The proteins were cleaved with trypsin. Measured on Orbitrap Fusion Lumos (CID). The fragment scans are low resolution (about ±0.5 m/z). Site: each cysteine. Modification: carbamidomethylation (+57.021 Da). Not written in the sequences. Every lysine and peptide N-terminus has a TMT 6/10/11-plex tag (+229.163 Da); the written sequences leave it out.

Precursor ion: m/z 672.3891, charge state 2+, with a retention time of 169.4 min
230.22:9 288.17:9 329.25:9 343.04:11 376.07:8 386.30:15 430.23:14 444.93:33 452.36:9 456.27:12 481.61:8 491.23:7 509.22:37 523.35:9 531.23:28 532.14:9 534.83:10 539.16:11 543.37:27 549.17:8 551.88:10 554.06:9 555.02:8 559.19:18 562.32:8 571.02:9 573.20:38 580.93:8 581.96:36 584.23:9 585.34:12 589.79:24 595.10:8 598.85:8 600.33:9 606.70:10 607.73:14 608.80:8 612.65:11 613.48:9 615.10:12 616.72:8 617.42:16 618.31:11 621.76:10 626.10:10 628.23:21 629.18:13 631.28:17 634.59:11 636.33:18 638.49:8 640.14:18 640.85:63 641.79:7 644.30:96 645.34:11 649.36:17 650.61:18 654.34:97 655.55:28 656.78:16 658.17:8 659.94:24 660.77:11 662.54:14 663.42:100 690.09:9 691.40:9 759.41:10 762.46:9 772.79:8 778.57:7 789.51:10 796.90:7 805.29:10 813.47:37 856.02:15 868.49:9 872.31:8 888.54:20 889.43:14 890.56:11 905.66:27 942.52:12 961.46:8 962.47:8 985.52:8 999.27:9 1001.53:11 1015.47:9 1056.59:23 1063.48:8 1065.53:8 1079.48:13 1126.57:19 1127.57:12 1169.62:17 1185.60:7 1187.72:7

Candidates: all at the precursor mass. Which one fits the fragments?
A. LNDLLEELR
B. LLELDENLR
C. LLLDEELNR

B, which is LLELDENLR. Matches (b and y ions) = 7 for A, 13 for B and 10 for C.

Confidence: 99%
Annotated peaks: y2+ at 288.17, y7++ at 444.93, b2+ at 456.27, y4+ at 531.23, y4+ iso1 at 532.14, b3+ at 585.34, parent-H2O++ at 663.42, y6+ at 759.41, b5+ at 813.47, y7+ at 888.54, y7+ iso1 at 889.43, b6+ at 942.52, y8+ at 1001.53, b7+ at 1056.59, b8+ at 1169.62